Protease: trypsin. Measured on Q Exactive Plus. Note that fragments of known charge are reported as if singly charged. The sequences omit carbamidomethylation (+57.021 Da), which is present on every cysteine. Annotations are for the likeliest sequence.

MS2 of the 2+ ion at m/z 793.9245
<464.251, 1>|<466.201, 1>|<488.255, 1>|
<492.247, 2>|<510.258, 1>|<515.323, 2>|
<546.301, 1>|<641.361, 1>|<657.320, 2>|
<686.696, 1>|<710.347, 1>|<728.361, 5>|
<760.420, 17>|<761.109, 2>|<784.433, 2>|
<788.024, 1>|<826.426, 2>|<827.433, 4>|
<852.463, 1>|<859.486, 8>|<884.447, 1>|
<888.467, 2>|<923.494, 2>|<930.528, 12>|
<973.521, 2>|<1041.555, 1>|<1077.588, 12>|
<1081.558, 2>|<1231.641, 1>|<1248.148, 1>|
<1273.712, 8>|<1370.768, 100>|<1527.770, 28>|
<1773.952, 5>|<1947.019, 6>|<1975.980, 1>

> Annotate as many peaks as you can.
1370.768 y_14 | 760.420 y_8 | 1077.588 y_11 | 930.528 y_10 | 859.486 y_9 | 1273.712 y_13 | 728.361 b_7 | 827.433 b_8 | 492.247 b_5-H2O | 515.323 y_5 | 657.320 b_6 | 710.347 b_7-H2O | 884.447 b_9 | 510.258 b_5

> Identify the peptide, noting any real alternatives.
- ESPPVFAVGSTPSALK: 99%

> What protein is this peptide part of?
Proteasome assembly chaperone family protein (NVIE_025190, A0A060HMR8), residues 160 to 175.

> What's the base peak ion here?
m/z 1370.768 is labelled y_14, which refers to the last 14 residues (PPVFAVGSTPSALK), charge 1+.

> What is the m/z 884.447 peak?
Identity of m/z 884.447: b_9 - the first 9 residues (ESPPVFAVG), charge 1+.

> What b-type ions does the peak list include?
b5, b6, b7, b8 and b9.